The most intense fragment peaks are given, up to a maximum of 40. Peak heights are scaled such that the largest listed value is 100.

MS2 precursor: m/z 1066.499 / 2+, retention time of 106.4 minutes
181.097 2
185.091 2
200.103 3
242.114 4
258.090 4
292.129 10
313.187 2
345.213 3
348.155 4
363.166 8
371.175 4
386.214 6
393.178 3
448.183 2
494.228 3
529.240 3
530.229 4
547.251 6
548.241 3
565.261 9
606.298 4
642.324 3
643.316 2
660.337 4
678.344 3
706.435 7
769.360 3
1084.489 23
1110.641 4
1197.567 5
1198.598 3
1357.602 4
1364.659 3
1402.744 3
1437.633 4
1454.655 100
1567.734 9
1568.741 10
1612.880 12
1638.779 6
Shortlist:
1) TTYQALPC(+57.02)LPSMYGYPNR - high
Modified residues: carbamidomethylation on C8
Chemical formula: C95H142N24O28S2
Calculated mass: 2130.9867 Da
Matched intensity: 81%
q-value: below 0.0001
Species: Homo sapiens
Interpreted peaks:
181.097 2 n/a
185.091 2 b2-H2O
200.103 3 int(QA)
242.114 4 n/a
258.090 4 int(PC(+57.02))
292.129 10 int(YQ)
313.187 2 int(QAL)
345.213 3 n/a
348.155 4 b3-H2O
363.166 8 int(YQA)
371.175 4 int(LPC(+57.02))
386.214 6 y3
393.178 3 int(TYQ)
448.183 2 n/a
494.228 3 b4
529.240 3 n/a
530.229 4 n/a
547.251 6 b5-H2O
548.241 3 b5-NH3
565.261 9 b5
606.298 4 y5
642.324 3 n/a
643.316 2 n/a
660.337 4 b6-H2O
678.344 3 b6
706.435 7 n/a
769.360 3 y6
1084.489 23 y9
1110.641 4 n/a
1197.567 5 y10
1198.598 3 n/a
1357.602 4 y11
1364.659 3 n/a
1402.744 3 n/a
1437.633 4 y12-NH3
1454.655 100 y12
1567.734 9 y13
1568.741 10 y13 isotope
1612.880 12 n/a
1638.779 6 y14
Probably mixed in: TTGIVM(+15.99)DSGDGVTHTVPIYEGYALPHAILR (3+, m/z 1067.21): 706.44 (y6); 1110.64 (y10); 1402.74 (y12); 1612.88 (y14)

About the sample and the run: Sample organism: Homo sapiens. Sample details: material: retinal pigment epithelium, organelle-enriched fraction; clinical group: no AMD (Minnesota Grading System stage 1). Digestion: trypsin. Instrument for these spectra: Orbitrap Fusion Lumos.